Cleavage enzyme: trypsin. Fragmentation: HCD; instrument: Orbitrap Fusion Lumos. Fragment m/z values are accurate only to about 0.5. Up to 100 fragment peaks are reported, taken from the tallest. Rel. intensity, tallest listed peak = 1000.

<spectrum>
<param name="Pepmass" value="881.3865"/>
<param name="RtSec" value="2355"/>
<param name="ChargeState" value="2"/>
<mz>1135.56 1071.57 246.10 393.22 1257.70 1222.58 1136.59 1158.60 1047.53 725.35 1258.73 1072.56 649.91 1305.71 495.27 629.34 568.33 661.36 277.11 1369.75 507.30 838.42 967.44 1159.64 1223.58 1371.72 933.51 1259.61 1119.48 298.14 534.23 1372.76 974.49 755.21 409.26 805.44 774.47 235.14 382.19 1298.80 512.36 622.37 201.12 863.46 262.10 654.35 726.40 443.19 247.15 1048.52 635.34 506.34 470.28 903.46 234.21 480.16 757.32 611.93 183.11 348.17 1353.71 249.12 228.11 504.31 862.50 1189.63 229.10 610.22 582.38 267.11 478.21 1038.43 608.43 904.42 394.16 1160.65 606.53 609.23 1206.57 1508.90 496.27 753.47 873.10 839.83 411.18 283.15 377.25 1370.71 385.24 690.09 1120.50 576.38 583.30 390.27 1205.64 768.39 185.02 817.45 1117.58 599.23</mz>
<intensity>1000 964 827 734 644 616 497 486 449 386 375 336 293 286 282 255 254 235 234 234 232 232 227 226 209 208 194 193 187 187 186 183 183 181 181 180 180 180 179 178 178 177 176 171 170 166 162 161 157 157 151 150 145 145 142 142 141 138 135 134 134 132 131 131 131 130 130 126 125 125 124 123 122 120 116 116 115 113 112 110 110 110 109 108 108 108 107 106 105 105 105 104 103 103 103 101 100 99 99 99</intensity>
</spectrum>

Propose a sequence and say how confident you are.
MNFFSPAEICDNM[Oxidation]VK
Est. probability: 98%

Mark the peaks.
ion	m/z
b2-H2O	228.11
b2	246.10
y3 or b3	393.22
y4	507.30
a4	512.36
y10²⁺	568.33
a5	599.23
b5-NH3	610.22
y11²⁺	611.93
y5	622.37
y6	725.35
y6 13C	726.40
y7	838.42
y8	967.44
y9	1038.43
y10-H2O	1117.58
y10	1135.56
y10 13C	1136.59
y11	1222.58
y11 13C	1223.58
y12	1369.75
y12 13C	1370.71

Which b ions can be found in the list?
b2.